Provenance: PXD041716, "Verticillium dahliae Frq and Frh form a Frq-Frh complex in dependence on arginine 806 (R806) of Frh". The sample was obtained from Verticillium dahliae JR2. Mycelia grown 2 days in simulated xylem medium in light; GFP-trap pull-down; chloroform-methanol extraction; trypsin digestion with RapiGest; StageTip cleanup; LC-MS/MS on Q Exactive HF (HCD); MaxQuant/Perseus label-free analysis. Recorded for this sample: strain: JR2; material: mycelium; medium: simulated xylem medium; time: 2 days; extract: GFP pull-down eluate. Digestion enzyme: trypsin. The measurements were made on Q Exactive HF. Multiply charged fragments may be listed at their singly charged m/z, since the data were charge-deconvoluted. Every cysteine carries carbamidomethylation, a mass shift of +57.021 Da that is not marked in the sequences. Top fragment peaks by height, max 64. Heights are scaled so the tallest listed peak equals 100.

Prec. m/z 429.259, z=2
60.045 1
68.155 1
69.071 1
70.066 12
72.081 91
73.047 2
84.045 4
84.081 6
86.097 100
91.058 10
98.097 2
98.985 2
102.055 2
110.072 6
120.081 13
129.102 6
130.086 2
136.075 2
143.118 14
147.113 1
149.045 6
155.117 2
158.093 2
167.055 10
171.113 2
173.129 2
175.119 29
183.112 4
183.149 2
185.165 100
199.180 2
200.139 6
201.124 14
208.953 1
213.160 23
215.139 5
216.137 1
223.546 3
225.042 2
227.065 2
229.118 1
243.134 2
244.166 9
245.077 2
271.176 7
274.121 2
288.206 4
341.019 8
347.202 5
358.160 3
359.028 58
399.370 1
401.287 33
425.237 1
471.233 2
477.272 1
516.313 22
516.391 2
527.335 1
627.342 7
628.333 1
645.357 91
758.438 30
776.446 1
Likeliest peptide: VIEDILR (60%); VLEDLLR (35%)
Interpreted peaks (best match):
60.045 1 ?
68.155 1 ?
69.071 1 ?
70.066 12 ?
72.081 91 immonium V
73.047 2 ?
84.045 4 immonium E-H2O
84.081 6 ?
86.097 100 immonium L/I
91.058 10 ?
98.097 2 ?
98.985 2 ?
102.055 2 immonium E
110.072 6 ?
120.081 13 ?
129.102 6 ?
130.086 2 ?
136.075 2 ?
143.118 14 ?
147.113 1 ?
149.045 6 ?
155.117 2 ?
158.093 2 y1-NH3
167.055 10 ?
171.113 2 ?
173.129 2 ?
175.119 29 y1
183.112 4 ?
183.149 2 ?
185.165 100 a2
199.180 2 ?
200.139 6 ?
201.124 14 int DI-CO
208.953 1 ?
213.160 23 b2
215.139 5 int IE-CO
216.137 1 ?
223.546 3 ?
225.042 2 ?
227.065 2 int ED-H2O
229.118 1 int DI
243.134 2 int IE
244.166 9 ?
245.077 2 int ED
271.176 7 y2-NH3
274.121 2 ?
288.206 4 y2
341.019 8 ?
347.202 5 ?
358.160 3 int IED
359.028 58 ?
399.370 1 ?
401.287 33 y3
425.237 1 ?
471.233 2 ?
477.272 1 ?
516.313 22 y4
516.391 2 ?
527.335 1 ?
627.342 7 y5-H2O
628.333 1 y5-NH3
645.357 91 y5
758.438 30 y6
776.446 1 ?